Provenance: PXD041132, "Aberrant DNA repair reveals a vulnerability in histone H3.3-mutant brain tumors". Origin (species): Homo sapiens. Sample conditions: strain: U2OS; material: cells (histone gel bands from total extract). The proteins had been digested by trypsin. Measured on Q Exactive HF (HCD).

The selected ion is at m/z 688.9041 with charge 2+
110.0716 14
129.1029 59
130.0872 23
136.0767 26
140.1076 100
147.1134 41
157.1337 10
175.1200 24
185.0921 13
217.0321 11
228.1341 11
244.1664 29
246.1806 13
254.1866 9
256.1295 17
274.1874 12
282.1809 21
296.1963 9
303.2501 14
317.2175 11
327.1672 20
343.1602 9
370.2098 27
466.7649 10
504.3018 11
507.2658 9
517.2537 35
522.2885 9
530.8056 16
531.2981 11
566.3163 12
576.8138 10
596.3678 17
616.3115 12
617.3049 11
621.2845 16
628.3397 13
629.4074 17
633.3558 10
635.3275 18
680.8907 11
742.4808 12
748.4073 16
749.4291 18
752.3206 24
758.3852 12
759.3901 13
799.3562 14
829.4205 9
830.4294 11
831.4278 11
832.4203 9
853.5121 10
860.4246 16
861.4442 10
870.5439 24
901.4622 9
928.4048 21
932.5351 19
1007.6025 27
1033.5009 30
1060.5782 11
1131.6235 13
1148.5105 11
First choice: ANK(prop)HQIK(prop)QAVK
Est. probability: 90%
Formula: C61H105N19O17
Matched intensity: 40%
Bonds covered: 9 of 10
Taxon: Homo sapiens
Precursor neutral mass: 1375.794 Da
Order not fixed by the main ion series: A1-N2
What each peak is:
110.07 → imm. H
129.10 → y1-H2O
130.09 → y1-NH3
147.11 → y1
246.18 → y2
317.22 → y3
370.21 → b3
466.76 → b7++
504.30 → y8++
507.27 → b4
522.29 → b8-NH3++
530.81 → b8++
566.32 → b9++
596.37 → y9++
617.30 → b5-H2O
629.41 → y5
635.33 → b5
742.48 → y6
748.41 → b6
853.51 → y7-NH3
870.54 → y7
932.54 → b7
1007.60 → y8
1060.58 → b8
1131.62 → b9